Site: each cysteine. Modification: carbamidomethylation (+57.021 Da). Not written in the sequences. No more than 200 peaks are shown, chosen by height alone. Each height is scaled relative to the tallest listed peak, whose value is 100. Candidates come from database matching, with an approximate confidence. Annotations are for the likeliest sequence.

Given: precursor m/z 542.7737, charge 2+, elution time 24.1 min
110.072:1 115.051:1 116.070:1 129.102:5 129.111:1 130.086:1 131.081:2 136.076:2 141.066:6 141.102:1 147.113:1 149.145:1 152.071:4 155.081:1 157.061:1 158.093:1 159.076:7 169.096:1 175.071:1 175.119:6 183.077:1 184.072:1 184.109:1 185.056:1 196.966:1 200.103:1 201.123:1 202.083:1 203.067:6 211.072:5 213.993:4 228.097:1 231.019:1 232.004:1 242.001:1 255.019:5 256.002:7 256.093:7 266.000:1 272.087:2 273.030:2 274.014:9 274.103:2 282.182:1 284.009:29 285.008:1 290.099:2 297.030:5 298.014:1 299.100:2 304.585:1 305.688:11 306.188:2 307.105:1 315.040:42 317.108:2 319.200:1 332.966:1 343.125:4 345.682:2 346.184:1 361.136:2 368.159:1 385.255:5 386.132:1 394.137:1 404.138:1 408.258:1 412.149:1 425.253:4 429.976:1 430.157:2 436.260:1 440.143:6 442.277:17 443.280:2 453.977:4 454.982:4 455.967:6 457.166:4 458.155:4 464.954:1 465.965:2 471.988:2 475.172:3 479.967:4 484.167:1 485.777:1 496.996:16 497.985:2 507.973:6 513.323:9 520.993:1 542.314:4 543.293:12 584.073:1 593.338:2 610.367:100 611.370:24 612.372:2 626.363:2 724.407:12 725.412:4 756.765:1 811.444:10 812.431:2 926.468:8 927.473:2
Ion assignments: 131.08 [a2]; 141.07 [b2-18]; 141.10 [internal PA-28]; 155.08 [internal GP]; 158.09 [y1-17]; 159.08 [b2]; 169.10 [internal PA]; 175.07 [internal SD-28]; 175.12 [y1]; 184.07 [internal SN-18]; 185.06 [internal SD-18]; 202.08 [internal SN]; 203.07 [internal SD]; 256.09 [b3-18]; 272.09 [internal SDS-18]; 274.10 [b3]; 290.10 [internal SDS]; 299.10 [internal DSN-18]; 305.69 [y6^2]; 306.19 [y6^2 iso1]; 317.11 [internal DSN]; 343.13 [b4-18]; 361.14 [b4]; 385.26 [y3]; 404.14 [internal SDSN]; 425.25 [y4-17]; 442.28 [y4]; 443.28 [y4 iso1]; 457.17 [b5-18]; 458.16 [b5-17]; 593.34 [y6-17]; 610.37 [y6]; 611.37 [y6 iso1]; 612.37 [y6 iso2]; 724.41 [y7]; 725.41 [y7 iso1]; 811.44 [y8]; 926.47 [y9]; 927.47 [y9 iso1]
Best candidate: ASDSNPAGPLR (near certain, 99%)
Chemical formula: C44H73N15O17
Theoretical neutral mass: 1083.5309 Da
Precursor mass error: +1.8 ppm
Share of listed intensity explained: 52%
Bond coverage: 7 of 10
Stretches of unproven order: A1-S2, P6-A7, P9-L10

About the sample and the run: The sample comes from Homo sapiens. Fragmentation technique: HCD.